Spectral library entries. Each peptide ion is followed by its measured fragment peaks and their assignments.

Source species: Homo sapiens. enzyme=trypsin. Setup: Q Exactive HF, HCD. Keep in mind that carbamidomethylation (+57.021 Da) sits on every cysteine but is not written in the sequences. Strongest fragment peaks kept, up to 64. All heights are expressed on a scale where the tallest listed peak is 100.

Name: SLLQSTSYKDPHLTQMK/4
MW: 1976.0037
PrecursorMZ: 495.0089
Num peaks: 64
120.081 27
129.102 24 y1-H2O+
130.086 11 y1-NH3+
131.118 31
136.076 38 Imm-Y
147.113 18 y1+
173.128 74 a2+
175.119 7
185.165 13
186.087 17
187.144 10
197.128 7
201.123 22 b2+
210.025 7
213.160 11
215.139 11
225.124 15
227.139 6
229.154 12
233.165 25
235.119 18
242.150 37
249.160 67
257.161 9
258.145 12
261.160 10
275.171 15
277.155 29
373.219 11
379.205 19 y6++
427.731 48 y7++
429.247 14
477.244 7
484.205 8
501.230 8
502.263 17
507.259 8 y4+
516.277 17
560.303 9
615.347 38
620.343 17 y5+
629.363 12
630.417 13
632.324 6
633.325 10
648.299 7
675.332 11
682.301 10
714.414 100
717.368 8
729.376 7
731.465 10
745.408 14
746.412 37
762.363 27
768.380 10 y13++
776.430 24
793.335 10
802.504 10
854.456 9 y7+
857.442 9
876.449 6
877.476 9
923.445 12
Conf.: 85%
Other contenders: SLLQSTSYKDPHLTMQK (15%)